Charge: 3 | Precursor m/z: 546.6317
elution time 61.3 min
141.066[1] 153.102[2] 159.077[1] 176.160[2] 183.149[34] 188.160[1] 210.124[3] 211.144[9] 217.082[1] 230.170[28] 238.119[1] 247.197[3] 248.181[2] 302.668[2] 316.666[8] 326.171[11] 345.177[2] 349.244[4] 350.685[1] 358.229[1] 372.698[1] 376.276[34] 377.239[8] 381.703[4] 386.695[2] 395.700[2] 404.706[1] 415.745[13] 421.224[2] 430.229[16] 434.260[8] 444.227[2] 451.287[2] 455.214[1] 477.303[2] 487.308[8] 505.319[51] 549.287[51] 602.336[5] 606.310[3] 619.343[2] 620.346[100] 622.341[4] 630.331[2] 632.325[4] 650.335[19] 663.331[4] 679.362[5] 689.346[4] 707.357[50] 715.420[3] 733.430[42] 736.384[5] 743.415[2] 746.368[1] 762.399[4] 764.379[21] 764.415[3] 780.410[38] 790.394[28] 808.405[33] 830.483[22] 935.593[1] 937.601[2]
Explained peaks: 376.276 -> y1 | 505.319 -> y2 | 620.346 -> y3 | 733.430 -> y4 | 830.483 -> y5 | 415.745 -> y5^2 | 421.224 -> y10^3 | 377.239 -> b1 | 434.260 -> b2 | 549.287 -> b3 | 650.335 -> b4 | 707.357 -> b5 | 808.405 -> b6 | 487.308 -> y2-H2O | 602.336 -> y3-H2O | 715.420 -> y4-H2O | 632.325 -> b4-H2O | 689.346 -> b5-H2O | 790.394 -> b6-H2O | 349.244 -> a1 | 622.341 -> a4 | 679.362 -> a5 | 780.410 -> a6 | 141.066 -> internal TG-H2O | 159.077 -> internal TG | 183.149 -> internal PL-CO | 211.144 -> internal PL | 217.082 -> internal DT | 326.171 -> internal PLD | 455.214 -> internal PLDE | 230.170 -> tag ion
Assignment: [+229.1629]-FGDTGTPLDEK[+229.1629], 99%
Modifications: a TMT 6/10/11-plex tag on the N-terminus and a TMT 6/10/11-plex tag on K11; Precursor error: +1.1 ppm; Bonds covered: 10 of 10; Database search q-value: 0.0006; Neutral mass: 1636.873 Da

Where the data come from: Sample species: Drosophila melanogaster. Sample details: run type: fraction series; strain: w1118; material: thorax (skeletal muscle), male; mixed conditions: age 1 week and 8 weeks; fraction: 14. Proteins were cut into peptides with trypsin. Which instrument and fragmentation? Orbitrap Fusion and HCD.